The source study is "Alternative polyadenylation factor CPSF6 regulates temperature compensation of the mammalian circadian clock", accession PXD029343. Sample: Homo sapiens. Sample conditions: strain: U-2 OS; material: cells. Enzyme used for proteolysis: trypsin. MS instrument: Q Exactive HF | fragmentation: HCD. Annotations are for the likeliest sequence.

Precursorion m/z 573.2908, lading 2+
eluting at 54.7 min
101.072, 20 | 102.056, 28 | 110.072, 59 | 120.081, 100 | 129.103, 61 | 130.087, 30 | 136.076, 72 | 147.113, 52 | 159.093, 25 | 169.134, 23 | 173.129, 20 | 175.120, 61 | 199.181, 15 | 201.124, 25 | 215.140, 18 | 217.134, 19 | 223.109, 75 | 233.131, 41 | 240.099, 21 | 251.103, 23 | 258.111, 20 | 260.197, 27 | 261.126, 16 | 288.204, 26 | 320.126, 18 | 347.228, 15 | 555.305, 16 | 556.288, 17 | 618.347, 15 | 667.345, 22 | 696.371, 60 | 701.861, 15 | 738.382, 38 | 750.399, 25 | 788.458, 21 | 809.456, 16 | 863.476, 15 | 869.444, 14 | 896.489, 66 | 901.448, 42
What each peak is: 175.120 is y1 +R, 667.345 is y5, 738.382 is y6 +A, 901.448 is y7 +Y, 217.134 is a2, 102.056 is imm E, 120.081 is imm F, 136.076 is imm Y
Peptide: FPYAYVTER, probability 99%
PTMs: none
Elemental formula: C55H76N12O15
Calculated monoisotopic mass: 1144.5553 Da
Error: +10.2 ppm
Intensity explained: 30%
Bonds covered: 4 of 8
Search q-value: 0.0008
Neutral mass: 1144.567 Da
Order taken from the database: F1-P2, Y5-E8